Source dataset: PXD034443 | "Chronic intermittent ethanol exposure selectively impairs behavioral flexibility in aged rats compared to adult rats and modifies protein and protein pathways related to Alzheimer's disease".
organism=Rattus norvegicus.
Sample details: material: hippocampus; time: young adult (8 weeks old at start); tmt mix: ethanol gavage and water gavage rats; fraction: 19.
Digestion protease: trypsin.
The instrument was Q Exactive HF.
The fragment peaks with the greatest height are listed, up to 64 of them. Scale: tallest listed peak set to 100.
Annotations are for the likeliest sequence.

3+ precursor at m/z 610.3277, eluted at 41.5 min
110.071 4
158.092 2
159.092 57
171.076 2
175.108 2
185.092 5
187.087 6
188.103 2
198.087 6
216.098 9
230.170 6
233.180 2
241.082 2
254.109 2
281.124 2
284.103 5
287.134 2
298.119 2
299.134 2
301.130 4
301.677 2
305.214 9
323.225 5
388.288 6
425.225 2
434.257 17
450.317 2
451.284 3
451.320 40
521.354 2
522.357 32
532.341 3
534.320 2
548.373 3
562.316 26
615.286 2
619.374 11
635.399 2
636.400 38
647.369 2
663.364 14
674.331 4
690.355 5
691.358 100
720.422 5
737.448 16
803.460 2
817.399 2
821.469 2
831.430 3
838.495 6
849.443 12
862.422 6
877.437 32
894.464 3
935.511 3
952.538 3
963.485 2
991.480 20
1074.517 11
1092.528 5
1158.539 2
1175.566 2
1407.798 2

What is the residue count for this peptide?
Residue count: 10.

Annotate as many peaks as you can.
- y1, 451.320
- y2, 522.357
- y3, 636.400
- y4, 737.448
- y5, 838.495
- y6, 952.538
- b1, 434.257
- b2, 562.316
- b3, 691.358
- b4, 877.437
- b5, 991.480
- b6, 1092.528
- y3-NH3, 619.374
- y4-NH3, 720.422
- y5-NH3, 821.469
- y6-NH3, 935.511
- b3-NH3, 674.331
- b6-H2O, 1074.517
- b7-H2O, 1175.566
- a2, 534.320
- a3, 663.364
- a4, 849.443
- a5, 963.485
- internal NT-CO, 188.103
- internal NT-H2O, 198.087
- internal NT, 216.098
- internal TNA, 287.134
- internal WN, 301.130
- immonium W, 159.092
- cleaved tag, 305.214

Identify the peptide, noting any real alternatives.
(tmtpro)-EQEWNTTNAK(tmtpro)
Confidence: 99%
Lower-ranked matches: none found

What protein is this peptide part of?
RAB7A interacting MON1-CCZ1 complex subunit 1 (Rimoc1, A0A0G2JVL5), residues 366 to 375.

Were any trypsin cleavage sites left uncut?
Missed sites: 0.

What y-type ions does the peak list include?
y1, y2, y3, y4, y5 and y6.